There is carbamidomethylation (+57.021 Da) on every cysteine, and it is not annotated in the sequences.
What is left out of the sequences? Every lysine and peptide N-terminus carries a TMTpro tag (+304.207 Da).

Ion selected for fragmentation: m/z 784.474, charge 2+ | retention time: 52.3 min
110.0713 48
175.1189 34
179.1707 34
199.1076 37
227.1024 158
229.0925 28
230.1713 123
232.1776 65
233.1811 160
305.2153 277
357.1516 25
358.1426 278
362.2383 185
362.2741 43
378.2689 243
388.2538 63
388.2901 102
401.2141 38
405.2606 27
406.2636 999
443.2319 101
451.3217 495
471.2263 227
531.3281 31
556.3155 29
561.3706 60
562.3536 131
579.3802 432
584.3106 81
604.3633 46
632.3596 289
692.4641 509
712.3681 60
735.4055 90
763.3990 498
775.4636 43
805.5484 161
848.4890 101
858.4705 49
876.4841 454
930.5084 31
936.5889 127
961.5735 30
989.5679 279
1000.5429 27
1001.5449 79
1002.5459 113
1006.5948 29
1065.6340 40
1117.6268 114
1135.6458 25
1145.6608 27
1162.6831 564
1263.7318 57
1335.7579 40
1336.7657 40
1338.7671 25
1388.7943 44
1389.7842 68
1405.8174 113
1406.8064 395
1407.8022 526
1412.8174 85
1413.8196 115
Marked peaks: 451.3217 [y1] | 579.3802 [y2] | 692.4641 [y3] | 805.5484 [y4] | 936.5889 [y5] | 1065.6340 [y6] | 1162.6831 [y7] | 406.2636 [b1] | 632.3596 [b3] | 763.3990 [b4] | 876.4841 [b5] | 989.5679 [b6] | 1117.6268 [b7] | 561.3706 [y2-H2O] | 562.3536 [y2-NH3] | 1145.6608 [y7-NH3] | 858.4705 [b5-H2O] | 378.2689 [a1] | 604.3633 [a3] | 735.4055 [a4] | 848.4890 [a5] | 961.5735 [a6] | 775.4636 [parent-H2O++] | 199.1076 [int. PE-CO] | 227.1024 [int. PE] | 358.1426 [int. PEM] | 471.2263 [int. PEMI] | 584.3106 [int. PEMII] | 712.3681 [int. PEMIIQ] | 305.2153 [tag ion]
Peptide: TPEMIIQK - 99%
PTMs: only the fixed ones; Elemental formula: C58[13C]14H124N12[15N]4O19S; Calculated mass: 1566.9300 Da; Explained intensity: 70%; Protein match: Neuroblast differentiation-associated protein AHNAK (AHNAK, Q09666); Protein's organism: Homo sapiens; Observed mass: 1566.933 Da; Residues whose order the peaks leave open: none

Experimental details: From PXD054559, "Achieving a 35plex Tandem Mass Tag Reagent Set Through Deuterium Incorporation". In terms of species, the sample is from Homo sapiens. The sample: material: cells. Enzyme used for proteolysis: trypsin. These are HCD spectra.